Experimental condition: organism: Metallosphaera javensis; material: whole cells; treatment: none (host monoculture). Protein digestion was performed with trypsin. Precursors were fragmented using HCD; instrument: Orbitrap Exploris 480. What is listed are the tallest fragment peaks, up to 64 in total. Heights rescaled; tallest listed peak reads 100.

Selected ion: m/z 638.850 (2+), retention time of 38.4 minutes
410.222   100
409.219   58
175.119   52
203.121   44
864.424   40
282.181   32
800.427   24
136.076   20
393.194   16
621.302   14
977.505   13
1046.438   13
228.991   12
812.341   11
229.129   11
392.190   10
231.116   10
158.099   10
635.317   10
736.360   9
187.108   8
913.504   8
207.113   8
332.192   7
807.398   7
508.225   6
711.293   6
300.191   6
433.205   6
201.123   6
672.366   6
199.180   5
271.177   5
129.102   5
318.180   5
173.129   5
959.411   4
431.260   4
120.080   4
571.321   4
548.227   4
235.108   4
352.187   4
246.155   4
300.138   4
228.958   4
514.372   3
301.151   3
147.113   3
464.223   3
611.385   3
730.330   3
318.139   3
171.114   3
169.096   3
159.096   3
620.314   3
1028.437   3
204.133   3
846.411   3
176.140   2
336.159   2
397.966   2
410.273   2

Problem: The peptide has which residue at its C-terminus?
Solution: Residue: lysine (K).

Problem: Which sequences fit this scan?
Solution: VSLLGATGM(ox)VGQK [99%]

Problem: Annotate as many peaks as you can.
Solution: y1-H2O+ = 129.102, y1+ = 147.113, b2-H2O+ = 169.096, b2+ = 187.108, b3-H2O+ = 282.181, b3+ = 300.191, y3+ = 332.192, y4+ = 431.260, y6-CH4SO+ = 571.321, y6+ = 635.317, y7-CH4SO+ = 672.366, y7+ = 736.360, y9-CH4SO+ = 800.427, y8+ = 807.398, y9-H2O+ = 846.411, y9+ = 864.424, y10-CH4SO+ = 913.504, y10+ = 977.505
Further peaks fit a co-eluting peptide: MVSFTYDDNGK, charge 2, m/z 638.78; its peaks: y2+ = 204.133, b2+ = 231.116, y4+ = 433.205, y5+ = 548.227, y6+ = 711.293, y7+ = 812.341, y8+ = 959.411, y9+ = 1046.438